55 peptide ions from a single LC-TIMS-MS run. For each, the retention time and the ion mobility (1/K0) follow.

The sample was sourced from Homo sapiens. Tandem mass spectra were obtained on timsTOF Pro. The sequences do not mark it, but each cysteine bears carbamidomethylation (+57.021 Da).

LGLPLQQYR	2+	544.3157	54.8	0.876
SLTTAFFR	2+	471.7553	56.4	0.802
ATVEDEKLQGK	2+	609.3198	18.0	0.936
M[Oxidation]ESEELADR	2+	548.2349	19.4	0.856
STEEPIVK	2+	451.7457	21.9	0.830
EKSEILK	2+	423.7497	5.1	0.814
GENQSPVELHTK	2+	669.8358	28.3	0.963
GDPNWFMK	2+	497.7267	50.7	0.827
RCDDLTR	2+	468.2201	0.7	0.808
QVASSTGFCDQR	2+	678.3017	26.0	0.947
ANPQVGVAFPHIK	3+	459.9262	49.4	0.804
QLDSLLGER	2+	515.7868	46.7	0.862
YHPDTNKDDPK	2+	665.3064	3.2	0.951
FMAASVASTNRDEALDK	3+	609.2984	39.2	0.851
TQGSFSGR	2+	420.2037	4.0	0.774
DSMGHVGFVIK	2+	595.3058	47.1	0.914
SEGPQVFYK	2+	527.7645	36.9	0.853
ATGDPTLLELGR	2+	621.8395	56.8	0.913
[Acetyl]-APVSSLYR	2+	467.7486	29.8	0.859
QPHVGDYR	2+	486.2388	15.5	0.836
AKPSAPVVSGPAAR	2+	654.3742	24.7	0.948
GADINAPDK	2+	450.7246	19.1	0.779
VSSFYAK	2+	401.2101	22.8	0.777
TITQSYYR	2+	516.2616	27.5	0.861
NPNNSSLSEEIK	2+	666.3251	30.7	0.955
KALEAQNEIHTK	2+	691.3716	16.7	1.000
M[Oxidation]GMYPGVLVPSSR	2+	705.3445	56.5	0.981
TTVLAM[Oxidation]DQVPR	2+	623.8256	37.4	0.933
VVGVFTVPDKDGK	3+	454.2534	42.8	0.813
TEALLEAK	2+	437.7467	31.3	0.828
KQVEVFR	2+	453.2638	18.6	0.822
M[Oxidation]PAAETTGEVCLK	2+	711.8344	34.1	0.996
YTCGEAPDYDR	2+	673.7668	27.1	0.942
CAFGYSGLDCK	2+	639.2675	43.8	0.955
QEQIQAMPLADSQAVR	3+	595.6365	52.4	0.913
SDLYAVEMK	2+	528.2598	43.5	0.874
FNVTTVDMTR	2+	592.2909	48.7	0.911
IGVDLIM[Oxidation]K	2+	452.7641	48.6	0.809
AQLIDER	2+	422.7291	25.0	0.790
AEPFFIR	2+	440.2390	52.7	0.789
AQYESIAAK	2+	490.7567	23.9	0.836
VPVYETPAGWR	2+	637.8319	51.0	0.958
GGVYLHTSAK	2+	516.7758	17.5	0.856
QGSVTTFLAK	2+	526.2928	42.6	0.868
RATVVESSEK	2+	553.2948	1.3	0.867
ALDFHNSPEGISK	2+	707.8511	37.3	1.003
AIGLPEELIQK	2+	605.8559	64.3	0.921
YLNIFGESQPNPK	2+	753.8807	58.8	1.011
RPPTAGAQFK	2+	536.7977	17.0	0.882
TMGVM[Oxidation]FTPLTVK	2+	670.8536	64.8	0.961
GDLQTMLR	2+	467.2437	43.0	0.826
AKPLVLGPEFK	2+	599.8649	45.6	0.947
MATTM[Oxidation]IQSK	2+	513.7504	18.6	0.854
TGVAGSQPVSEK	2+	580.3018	19.6	0.921
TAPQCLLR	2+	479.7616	33.7	0.838